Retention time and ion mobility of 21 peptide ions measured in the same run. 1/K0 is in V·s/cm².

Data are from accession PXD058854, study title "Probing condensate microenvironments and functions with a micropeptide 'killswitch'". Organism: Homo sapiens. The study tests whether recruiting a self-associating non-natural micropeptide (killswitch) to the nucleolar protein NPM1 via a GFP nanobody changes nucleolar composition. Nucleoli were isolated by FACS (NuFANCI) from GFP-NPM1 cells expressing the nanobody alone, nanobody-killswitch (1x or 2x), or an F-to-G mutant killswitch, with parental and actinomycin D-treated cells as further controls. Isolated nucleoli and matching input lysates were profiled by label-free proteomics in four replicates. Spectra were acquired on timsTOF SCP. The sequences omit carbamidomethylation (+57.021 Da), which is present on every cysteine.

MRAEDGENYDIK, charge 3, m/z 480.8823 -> 1/K0 0.782, RT 16.4 min
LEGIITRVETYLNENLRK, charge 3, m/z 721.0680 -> 1/K0 0.935, RT 52.8 min
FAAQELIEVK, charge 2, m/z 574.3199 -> 1/K0 0.917, RT 38.4 min
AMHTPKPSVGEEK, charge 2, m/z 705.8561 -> 1/K0 0.998, RT 13.2 min
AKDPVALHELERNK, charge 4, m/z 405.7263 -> 1/K0 0.710, RT 18.1 min
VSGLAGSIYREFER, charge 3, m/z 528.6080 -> 1/K0 0.813, RT 40.0 min
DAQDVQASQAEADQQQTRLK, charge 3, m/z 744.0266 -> 1/K0 0.941, RT 17.5 min
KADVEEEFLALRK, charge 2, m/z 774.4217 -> 1/K0 1.067, RT 33.5 min
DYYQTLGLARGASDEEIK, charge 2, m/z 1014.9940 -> 1/K0 1.240, RT 35.7 min
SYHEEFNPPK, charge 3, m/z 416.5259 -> 1/K0 0.743, RT 18.1 min
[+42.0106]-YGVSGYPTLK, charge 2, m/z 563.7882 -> 1/K0 0.895, RT 33.2 min
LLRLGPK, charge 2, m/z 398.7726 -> 1/K0 0.776, RT 20.4 min
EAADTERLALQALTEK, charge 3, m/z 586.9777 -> 1/K0 0.902, RT 38.6 min
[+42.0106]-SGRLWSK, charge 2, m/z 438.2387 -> 1/K0 0.786, RT 21.5 min
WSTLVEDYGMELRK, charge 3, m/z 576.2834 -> 1/K0 0.833, RT 40.3 min
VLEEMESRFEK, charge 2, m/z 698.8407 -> 1/K0 1.021, RT 27.6 min
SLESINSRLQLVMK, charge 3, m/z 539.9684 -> 1/K0 0.819, RT 39.9 min
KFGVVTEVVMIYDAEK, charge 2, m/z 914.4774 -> 1/K0 1.142, RT 47.8 min
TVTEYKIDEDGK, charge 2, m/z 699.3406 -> 1/K0 1.005, RT 17.4 min
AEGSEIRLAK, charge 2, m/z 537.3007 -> 1/K0 0.880, RT 16.1 min
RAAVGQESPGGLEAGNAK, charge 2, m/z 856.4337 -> 1/K0 1.075, RT 16.0 min